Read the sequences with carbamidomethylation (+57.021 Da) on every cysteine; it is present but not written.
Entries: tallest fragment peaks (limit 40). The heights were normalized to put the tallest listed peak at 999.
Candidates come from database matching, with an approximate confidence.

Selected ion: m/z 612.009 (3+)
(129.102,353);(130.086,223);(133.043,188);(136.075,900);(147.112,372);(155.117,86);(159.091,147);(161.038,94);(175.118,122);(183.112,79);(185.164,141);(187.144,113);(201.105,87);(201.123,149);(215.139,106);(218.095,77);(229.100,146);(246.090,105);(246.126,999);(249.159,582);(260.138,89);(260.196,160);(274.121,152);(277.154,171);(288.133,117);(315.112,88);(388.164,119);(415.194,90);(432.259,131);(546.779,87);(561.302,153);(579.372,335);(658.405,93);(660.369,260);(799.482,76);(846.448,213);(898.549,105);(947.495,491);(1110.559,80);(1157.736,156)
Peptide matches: {"CINMSAPGPHAILLVIK": "fairly confident, 90%"}
Modifications: only the fixed ones; Calculated mass: 1833.0005 Da; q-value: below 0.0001; Precursor neutral mass: 1833.005 Da
Identified fragments: 129.102 -> y1-H2O; 130.086 -> y1-NH3; 133.043 -> a1; 147.112 -> y1; 246.126 -> a2; 260.196 -> y2; 274.121 -> b2; 388.164 -> b3; 579.372 -> y11++; 658.405 -> y13++; 1157.736 -> y11

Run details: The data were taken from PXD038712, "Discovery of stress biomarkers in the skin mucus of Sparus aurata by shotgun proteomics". Organism of origin: Sparus aurata. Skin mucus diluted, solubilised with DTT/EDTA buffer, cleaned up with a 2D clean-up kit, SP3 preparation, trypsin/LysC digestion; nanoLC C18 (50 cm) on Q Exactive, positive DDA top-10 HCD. Sample conditions: material: skin mucus; treatment: hypoxia. The digesting enzyme was trypsin. These spectra were measured on Q Exactive.